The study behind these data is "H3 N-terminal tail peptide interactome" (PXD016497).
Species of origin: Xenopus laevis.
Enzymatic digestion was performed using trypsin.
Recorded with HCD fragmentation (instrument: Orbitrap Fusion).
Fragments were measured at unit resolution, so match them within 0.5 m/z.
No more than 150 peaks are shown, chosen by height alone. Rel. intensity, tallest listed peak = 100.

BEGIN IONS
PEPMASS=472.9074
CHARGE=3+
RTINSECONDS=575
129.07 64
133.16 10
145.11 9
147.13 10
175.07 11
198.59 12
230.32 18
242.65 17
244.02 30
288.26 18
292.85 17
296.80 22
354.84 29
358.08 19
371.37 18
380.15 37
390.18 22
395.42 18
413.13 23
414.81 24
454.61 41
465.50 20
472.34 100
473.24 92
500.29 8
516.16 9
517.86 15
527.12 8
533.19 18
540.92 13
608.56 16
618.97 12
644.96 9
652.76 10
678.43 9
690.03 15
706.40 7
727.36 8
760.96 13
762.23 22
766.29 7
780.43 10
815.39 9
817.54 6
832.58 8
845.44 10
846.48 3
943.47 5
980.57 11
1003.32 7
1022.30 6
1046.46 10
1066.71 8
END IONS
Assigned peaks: y1 (147.13), y4 (390.18), y5 (517.86), y7 (690.03), y14(2+) (644.96), b4 (358.08), b8 (727.36), b9(2+) (414.81), y1-18 or b3(2+) (129.07)
Peptide call: QGATQVAATAQGEGK
Certainty: highly likely
Mods: none; Formula: C57H97N19O23; Backbone bonds with an ion: 7 of 14